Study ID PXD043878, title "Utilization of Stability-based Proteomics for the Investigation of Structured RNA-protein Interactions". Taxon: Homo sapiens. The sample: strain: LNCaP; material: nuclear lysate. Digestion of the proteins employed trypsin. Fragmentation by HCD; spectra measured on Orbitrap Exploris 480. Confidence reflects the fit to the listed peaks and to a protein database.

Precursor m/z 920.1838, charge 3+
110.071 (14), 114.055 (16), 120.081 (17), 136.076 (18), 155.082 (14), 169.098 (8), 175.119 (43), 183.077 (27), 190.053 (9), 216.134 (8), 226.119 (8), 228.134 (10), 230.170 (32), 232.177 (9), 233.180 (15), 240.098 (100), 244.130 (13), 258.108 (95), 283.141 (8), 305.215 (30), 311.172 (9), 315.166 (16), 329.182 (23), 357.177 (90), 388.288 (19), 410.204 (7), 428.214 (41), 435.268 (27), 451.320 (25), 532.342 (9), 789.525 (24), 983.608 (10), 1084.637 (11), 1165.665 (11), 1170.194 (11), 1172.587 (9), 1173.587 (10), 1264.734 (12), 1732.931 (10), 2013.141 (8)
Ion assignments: y1 = 175.119, b1 = 114.055, b3 = 258.108, b4 = 357.177, b5 = 428.214, y4-CH4SO = 789.525, y7-CH4SO = 1165.665, y8-CH4SO = 1264.734, b2-H2O = 183.077, b3-H2O = 240.098, b5-H2O = 410.204, a4 = 329.182, int. SGV-H2O = 226.119, int. GVA = 228.134, int. SGV = 244.130, int. SGVA = 315.166, F immonium = 120.081, cleaved tag = 305.215
Sequence: [+42.0106]-ASGVAVSDGVIK[+304.2071]VFNDM[+15.9949]K[+304.2071]VR (90%)
PTMs: acetylation on the N-terminus, a TMTpro tag on K12, oxidation on M17 and a TMTpro tag on K18
Formula: C109[13C]14H206N28[15N]4O36S
Precursor error: -1.8 ppm
Intensity explained: 66%
Cleavages seen: 5 of 19
Protein match: Cofilin-1 (CFL1, P23528)
Location: 2-21
Organism: Homo sapiens
Observed mass: 2757.530 Da
Order not shown by the fragments: S2-G3, V6-V19